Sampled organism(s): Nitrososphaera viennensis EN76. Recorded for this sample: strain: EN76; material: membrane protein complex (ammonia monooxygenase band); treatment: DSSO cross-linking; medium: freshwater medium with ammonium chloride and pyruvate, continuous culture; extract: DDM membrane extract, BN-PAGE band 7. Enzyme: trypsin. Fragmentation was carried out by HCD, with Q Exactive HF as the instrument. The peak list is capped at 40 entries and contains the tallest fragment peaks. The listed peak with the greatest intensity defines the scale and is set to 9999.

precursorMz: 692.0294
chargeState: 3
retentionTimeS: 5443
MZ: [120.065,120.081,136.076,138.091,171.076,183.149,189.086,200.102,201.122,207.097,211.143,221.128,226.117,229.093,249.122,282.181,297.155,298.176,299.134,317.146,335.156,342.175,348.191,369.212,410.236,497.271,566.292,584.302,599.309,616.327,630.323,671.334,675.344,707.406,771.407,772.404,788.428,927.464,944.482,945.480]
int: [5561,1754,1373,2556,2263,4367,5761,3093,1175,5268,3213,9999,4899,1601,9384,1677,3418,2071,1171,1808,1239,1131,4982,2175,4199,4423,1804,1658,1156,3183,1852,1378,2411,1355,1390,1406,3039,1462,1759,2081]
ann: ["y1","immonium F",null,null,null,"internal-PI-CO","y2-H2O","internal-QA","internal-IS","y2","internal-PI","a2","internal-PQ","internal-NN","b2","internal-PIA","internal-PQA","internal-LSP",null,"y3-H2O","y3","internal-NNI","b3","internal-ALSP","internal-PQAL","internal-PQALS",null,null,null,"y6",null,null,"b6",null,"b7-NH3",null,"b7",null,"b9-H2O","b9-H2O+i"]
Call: TFVVNNISSPQALSPIAQST [probable]
Elemental formula: C91H148N24O31
Calculated monoisotopic mass: 2073.0742 Da
Bond coverage: 8 of 19
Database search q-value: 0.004
Taxon: Nitrososphaera viennensis
Precursor neutral mass: 2073.066 Da
Peptide ends: one end was not made by the enzyme
Order not fixed by the main ion series: T1-F2, V4-N6, S8-S14, P15-A17